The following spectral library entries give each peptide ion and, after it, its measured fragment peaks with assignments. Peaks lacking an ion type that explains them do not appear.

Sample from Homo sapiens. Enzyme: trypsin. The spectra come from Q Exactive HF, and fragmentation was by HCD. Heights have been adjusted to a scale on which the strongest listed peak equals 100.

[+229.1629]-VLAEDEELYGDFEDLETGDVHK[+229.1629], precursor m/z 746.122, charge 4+
1128.60,11 (b8)
1015.51,83 (b7)
1014.55,14 (y7)
987.52,16 (a7)
886.47,52 (b6)
885.50,25 (y6)
784.45,25 (y5)
757.43,73 (b5)
642.40,28 (b4)
612.40,29 (y3)
513.36,26 (b3)
513.33,48 (y2)
443.25,9 (y6++)
442.32,31 (b2)
392.14,17 (int DFE)
376.28,100 (y1)
336.12,10 (int YGD)
329.24,18 (b1)
277.12,12 (int FE)
259.09,10 (int EE)
245.08,16 (int ED)
241.08,12 (int EE-H2O)
230.17,50 (whole tag)
136.08,94 (Y immonium)
120.08,66 (F immonium)
110.07,10 (H immonium)
Assignment confidence: 99%

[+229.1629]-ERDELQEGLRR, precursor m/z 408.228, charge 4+
742.36,12 (b4-NH3)
613.34,13 (y5-NH3)
613.31,18 (b3-NH3)
500.76,14 (b6++)
484.30,27 (y4-NH3)
436.74,16 (b5++)
436.26,14 (y7++)
380.20,56 (b4++)
359.21,17 (b1)
331.22,13 (y2)
315.67,37 (b3++)
314.19,21 (y2-NH3)
251.17,42 (y4++)
230.17,52 (whole tag)
175.12,100 (y1)
158.09,24 (y1-NH3)
112.09,39 (R-NH3 immonium)
Assignment confidence: 99%

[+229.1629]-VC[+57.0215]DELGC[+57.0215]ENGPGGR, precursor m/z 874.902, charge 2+
1421.56,11 (y13 isotope)
1420.56,8 (y13)
1145.50,16 (y11)
1063.47,5 (b7)
1016.46,8 (y10)
903.44,11 (b6)
903.37,6 (y9)
846.42,11 (b5)
733.34,20 (b4)
705.34,7 (a4)
604.30,27 (b3)
557.28,18 (y6)
540.25,8 (y6-NH3)
489.27,9 (b2)
443.24,11 (y5)
426.21,6 (y5-NH3)
405.11,6 (int C[+57.0215]DE)
386.21,8 (y4)
369.19,10 (y4-NH3)
329.24,18 (b1)
301.24,25 (a1)
230.17,100 (whole tag)
212.10,7 (int GPG)
175.12,20 (y1)
158.09,16 (y1-NH3)
155.08,6 (int GP)
112.09,7 (R-NH3 immonium)
Assignment confidence: 99%

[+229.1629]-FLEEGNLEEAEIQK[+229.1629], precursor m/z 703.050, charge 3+
1161.60,10 (b8)
1032.56,14 (b7)
1004.56,7 (a7)
946.54,6 (y6)
919.47,100 (b6)
901.46,7 (b6-H2O)
891.48,18 (a6)
817.50,11 (y5)
805.43,33 (b5)
748.41,32 (b4)
746.46,15 (y4)
619.37,47 (b3)
617.42,33 (y3)
591.37,6 (a3)
504.33,71 (y2)
490.32,30 (b2)
487.31,25 (y2-NH3)
486.32,10 (y2-H2O)
377.24,23 (b1)
376.28,64 (y1)
349.24,6 (a1)
259.09,12 (int EE)
243.13,9 (int LE)
241.08,13 (int EE-H2O)
230.17,47 (whole tag)
215.14,8 (int LE-CO)
201.09,13 (int EA)
183.08,7 (int EA-H2O)
173.09,6 (int EA-CO)
172.07,8 (int GN)
120.08,6 (F immonium)
Assignment confidence: 99%

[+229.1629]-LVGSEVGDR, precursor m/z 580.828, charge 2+
986.54,7 (b8)
818.40,20 (y8)
719.33,14 (y7)
715.42,29 (b5)
687.42,15 (a5)
586.38,14 (b4)
499.34,8 (b3)
446.23,20 (y4)
442.32,12 (b2)
373.17,7 (int VGSE)
343.25,48 (b1)
330.14,10 (y3-NH3)
315.26,27 (a1)
273.12,7 (y2-NH3)
230.17,100 (whole tag)
175.12,93 (y1)
158.09,31 (y1-NH3)
112.09,13 (R-NH3 immonium)
Assignment confidence: 99%